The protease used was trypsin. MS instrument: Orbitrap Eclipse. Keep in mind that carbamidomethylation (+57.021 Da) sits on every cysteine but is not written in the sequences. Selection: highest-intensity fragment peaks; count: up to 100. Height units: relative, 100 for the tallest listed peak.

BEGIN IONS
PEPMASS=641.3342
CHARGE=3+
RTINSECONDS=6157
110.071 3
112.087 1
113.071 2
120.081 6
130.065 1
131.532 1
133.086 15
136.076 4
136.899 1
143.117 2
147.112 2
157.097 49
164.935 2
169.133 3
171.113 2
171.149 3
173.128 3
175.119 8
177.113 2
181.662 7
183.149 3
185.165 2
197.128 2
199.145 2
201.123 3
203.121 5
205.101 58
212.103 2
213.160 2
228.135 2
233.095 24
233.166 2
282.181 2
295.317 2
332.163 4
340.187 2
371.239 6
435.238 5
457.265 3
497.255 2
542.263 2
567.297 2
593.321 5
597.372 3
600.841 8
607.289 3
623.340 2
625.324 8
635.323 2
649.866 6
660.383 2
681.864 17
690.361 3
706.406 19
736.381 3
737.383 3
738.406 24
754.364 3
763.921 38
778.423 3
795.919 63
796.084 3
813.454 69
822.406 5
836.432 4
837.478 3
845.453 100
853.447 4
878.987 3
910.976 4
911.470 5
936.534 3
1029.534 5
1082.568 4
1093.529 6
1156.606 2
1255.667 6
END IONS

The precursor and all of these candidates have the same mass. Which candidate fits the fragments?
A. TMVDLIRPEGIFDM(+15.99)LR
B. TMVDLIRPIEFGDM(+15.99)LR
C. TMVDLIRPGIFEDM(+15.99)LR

B
A count of matched b and y ions gives 11 for A, 13 for B and 11 for C.

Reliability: near certain, 99%
Peak identities:
112.09: imm(R-NH3)
120.08: imm(F)
175.12: y1
205.10: a2
233.10: b2
332.16: b3
340.19: int(PIE)
371.24: y3-CH4SO
435.24: y3
542.26: b5-H2O
593.32: y10-CH4SO^2
607.29: y5
625.32: y10^2
635.32: prec-H2O^3
649.87: y11-CH4SO^2
681.86: y11^2
690.36: y6-CH4SO
706.41: y12-CH4SO^2
738.41: y12^2
754.36: y6
763.92: y13-CH4SO^2
795.92: y13^2
813.45: y14-CH4SO^2
845.45: y14^2
910.98: y15^2
911.47: y15^2 13C
1029.53: y9-CH4SO
1093.53: y9